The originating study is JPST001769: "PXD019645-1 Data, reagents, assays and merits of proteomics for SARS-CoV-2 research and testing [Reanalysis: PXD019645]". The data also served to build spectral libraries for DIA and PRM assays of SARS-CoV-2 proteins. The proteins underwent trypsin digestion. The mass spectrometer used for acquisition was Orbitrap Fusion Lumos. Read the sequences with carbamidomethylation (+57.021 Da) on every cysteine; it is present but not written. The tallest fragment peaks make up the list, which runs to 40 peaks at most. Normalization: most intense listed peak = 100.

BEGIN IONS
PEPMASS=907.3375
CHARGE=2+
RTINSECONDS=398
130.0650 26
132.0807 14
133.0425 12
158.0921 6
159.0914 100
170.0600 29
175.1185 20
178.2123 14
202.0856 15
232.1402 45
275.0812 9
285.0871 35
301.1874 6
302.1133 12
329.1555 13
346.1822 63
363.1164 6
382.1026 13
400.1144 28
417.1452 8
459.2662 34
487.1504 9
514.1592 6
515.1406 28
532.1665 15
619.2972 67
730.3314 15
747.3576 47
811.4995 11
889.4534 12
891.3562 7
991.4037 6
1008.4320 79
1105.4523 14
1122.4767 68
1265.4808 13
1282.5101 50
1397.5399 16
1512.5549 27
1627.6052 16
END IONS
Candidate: WDDDCNTCQCLNGR
Match probability: 0.99
Other contenders: none
Calculated monoisotopic mass: 1812.6614 Da; Precursor mass error: -0.5 ppm; Bonds covered: 12 of 13; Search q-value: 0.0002; Neutral mass: 1812.660 Da; Order not shown by the fragments: T7-C8
Labelled peaks:
133.0425  imm C(cam)
158.0921  y1-17
159.0914  imm W
175.1185  y1
232.1402  y2
275.0812  internal CN
302.1133  b2
329.1555  y3-17
346.1822  y3
417.1452  b3
459.2662  y4
514.1592  b4-18
532.1665  b4
619.2972  y5
730.3314  y6-17
747.3576  y6
991.4037  y8-17
1008.4320  y8
1105.4523  y9-17
1122.4767  y9
1265.4808  y10-17
1282.5101  y10
1397.5399  y11
1512.5549  y12
1627.6052  y13